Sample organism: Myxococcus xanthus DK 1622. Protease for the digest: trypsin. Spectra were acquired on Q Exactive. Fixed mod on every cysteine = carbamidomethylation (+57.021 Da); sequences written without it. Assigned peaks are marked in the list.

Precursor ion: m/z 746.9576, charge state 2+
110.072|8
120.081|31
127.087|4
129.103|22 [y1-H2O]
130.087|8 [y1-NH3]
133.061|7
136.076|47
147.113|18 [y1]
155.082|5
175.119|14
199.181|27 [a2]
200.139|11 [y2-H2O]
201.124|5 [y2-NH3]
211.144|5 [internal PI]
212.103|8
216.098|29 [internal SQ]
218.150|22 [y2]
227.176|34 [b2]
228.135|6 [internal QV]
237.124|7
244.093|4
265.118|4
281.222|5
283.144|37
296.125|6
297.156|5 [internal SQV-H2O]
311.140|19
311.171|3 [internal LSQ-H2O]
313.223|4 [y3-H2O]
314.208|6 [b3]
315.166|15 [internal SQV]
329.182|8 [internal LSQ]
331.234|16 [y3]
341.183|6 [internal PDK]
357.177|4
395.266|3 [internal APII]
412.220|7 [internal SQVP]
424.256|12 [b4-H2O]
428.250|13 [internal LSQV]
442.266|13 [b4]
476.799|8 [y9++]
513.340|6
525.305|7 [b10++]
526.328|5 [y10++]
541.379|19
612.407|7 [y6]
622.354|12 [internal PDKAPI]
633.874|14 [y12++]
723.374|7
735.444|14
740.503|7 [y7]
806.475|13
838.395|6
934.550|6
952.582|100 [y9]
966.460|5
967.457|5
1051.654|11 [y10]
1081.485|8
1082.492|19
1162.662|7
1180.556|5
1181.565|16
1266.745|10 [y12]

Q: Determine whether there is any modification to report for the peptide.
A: No modifications to list.

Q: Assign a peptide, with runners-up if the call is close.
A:
* LLSQVPDKAPIIAK, 0.99

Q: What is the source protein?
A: Iron-containing redox enzyme family protein (MXAN_3534, Q1D6J5), residues 207 to 220.

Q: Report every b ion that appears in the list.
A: b2, b3, b4 and b10.

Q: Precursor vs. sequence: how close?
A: m/z (calc) = 746.9585; error = -1.2 ppm.